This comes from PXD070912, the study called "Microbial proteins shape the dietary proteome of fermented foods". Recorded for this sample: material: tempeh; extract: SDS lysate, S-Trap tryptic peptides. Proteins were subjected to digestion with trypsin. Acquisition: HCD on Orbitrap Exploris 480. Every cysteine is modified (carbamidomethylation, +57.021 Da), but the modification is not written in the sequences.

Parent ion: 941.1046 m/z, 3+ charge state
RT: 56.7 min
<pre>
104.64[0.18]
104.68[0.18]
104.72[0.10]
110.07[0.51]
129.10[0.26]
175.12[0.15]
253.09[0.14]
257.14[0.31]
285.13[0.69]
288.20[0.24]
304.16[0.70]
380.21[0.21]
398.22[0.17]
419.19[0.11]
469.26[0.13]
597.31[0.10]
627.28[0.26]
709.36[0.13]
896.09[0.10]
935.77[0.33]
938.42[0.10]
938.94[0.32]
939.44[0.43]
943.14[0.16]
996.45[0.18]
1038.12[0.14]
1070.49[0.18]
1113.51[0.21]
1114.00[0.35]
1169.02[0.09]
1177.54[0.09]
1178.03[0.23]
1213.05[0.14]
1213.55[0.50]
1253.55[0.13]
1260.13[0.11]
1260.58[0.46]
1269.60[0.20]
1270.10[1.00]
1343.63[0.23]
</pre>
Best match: HFLAQSFNTN[Deamidated]EDTAEKLRSPDDER (0.20) / HFLAQSFN[Deamidated]TNEDTAEKLRSPDDER (0.15)
These differ only in where the modification sits.
Neutral mass: 2820.292 Da
Fragment matches, assuming the first: immonium H 110.07, y1 175.12, a2 257.14, b2 285.13, y2 304.16, b3-H2O 380.21, b3 398.22, y3 419.19, b4 469.26, b5 597.31, y22-NH3 2+ 1260.58